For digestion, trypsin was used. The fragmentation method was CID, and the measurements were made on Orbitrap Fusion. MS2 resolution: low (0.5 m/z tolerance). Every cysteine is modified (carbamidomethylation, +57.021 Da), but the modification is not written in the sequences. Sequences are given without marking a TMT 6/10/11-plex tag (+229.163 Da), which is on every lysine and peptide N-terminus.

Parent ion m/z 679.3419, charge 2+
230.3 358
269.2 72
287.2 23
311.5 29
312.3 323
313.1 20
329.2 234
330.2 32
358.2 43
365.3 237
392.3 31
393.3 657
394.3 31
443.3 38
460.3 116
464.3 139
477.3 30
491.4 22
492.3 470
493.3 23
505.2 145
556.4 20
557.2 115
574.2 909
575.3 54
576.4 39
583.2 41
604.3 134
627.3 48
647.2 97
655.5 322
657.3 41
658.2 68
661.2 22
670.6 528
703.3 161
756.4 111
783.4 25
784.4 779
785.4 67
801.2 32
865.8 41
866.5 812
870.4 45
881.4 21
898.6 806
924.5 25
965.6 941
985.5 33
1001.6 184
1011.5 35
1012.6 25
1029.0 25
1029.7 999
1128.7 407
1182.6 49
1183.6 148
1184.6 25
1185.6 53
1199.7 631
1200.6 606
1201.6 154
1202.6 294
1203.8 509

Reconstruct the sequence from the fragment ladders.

In neutral form, the 2+ precursor at m/z 679.3419 has a mass of 1356.669 Da.

y series, reading in from the C-terminus, initial value water plus a proton (19.018):
y 329.2: +310.2 = a gap that fits F + Y, or M(+15.99) + Y (order open)
y 460.3: +131.1 = M
y 574.2: +113.9 = N
y 703.3: +129.1 = E
y 866.5: +163.2 = Y
y 965.6: +99.1 = V
What remains between the final y ion and the whole peptide (MH+)? 392.1 = Y with the terminal +229.16

b-ion series, N-terminus onward, starting at 1.007 (a proton):
b1 393.3: +392.3 = Y with the terminal +229.16
b2 492.3: +99.0 = V
b3 655.5: +163.2 = Y
b4 784.4: +128.9 = E
b5 898.6: +114.2 = N
b6 1029.7: +131.1 = M
b8 1183.6: +153.9 = a gap that fits G + P (order open)
From the last b ion to the whole peptide (MH+ - H2O): 156.1 = R

So far the sequence reads YVYENM[153.9]R, with masses in place of the unread parts.

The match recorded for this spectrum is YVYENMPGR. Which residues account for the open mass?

The gap of 153.9 is PG, calculated 154.074.
Whole peptide: calculated 1356.670 Da, measured 1356.669.

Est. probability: 0.99
Interpreted peaks: 329.2 -> y3 +PGR | 460.3 -> y4 +M | 574.2 -> y5 +N | 703.3 -> y6 +E | 866.5 -> y7 +Y | 965.6 -> y8 +V | 393.3 -> b1 +Y | 492.3 -> b2 +V | 655.5 -> b3 +Y | 784.4 -> b4 +E | 898.6 -> b5 +N | 1029.7 -> b6 +M | 1183.6 -> b8 +PG | 443.3 -> y4-NH3 | 556.4 -> y5-H2O | 557.2 -> y5-NH3 | 881.4 -> b5-NH3 | 1011.5 -> b6-H2O | 365.3 -> a1 | 464.3 -> a2 | 627.3 -> a3 | 756.4 -> a4 | 1001.6 -> a6 | 670.6 -> precursor-H2O^2 | 394.3 -> b1 13C | 493.3 -> b2 13C | 575.3 -> y5 13C | 785.4 -> b4 13C | 1184.6 -> b8 13C